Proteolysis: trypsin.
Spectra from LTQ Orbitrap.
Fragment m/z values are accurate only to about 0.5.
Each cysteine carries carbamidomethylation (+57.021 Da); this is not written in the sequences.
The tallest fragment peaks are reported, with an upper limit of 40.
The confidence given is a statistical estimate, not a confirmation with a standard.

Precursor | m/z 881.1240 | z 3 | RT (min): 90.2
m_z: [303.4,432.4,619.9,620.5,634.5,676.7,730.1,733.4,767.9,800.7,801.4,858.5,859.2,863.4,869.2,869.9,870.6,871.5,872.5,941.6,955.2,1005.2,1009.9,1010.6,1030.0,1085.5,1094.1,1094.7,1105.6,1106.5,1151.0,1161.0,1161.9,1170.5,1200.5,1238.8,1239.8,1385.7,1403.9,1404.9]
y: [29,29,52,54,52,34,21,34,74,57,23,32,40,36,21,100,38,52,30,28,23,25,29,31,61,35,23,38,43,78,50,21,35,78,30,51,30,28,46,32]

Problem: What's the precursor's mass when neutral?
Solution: 2640.350 Da, the result of (m/z minus 1.00728) times 3.

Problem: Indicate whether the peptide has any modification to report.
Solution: No.

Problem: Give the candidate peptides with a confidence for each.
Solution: EIVIENDLHQVLPSLAHVSDEQR 0.99

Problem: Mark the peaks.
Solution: 303.4 y2; 432.4 y3; 619.9 y11(2+); 634.5 y5; 676.7 y12(2+); 730.1 y19(3+); 733.4 y6; 800.7 y21(3+); 858.5 y15(2+); 870.6 y7; 941.6 y8; 955.2 b17(2+); 1030.0 y18(2+); 1094.1 y19(2+); 1105.6 b20(2+); 1151.0 y20(2+); 1170.5 b21(2+); 1200.5 y21(2+); 1238.8 y11; 1239.8 y11 isotope; 1385.7 b12-H2O; 1403.9 b12; 1404.9 b12 isotope

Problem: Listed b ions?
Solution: b12, b17, b20 and b21.

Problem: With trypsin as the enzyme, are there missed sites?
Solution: Missed sites: 0.

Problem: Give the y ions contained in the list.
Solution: y2, y3, y5, y6, y7, y8, y11, y12, y15, y18, y19, y20 and y21.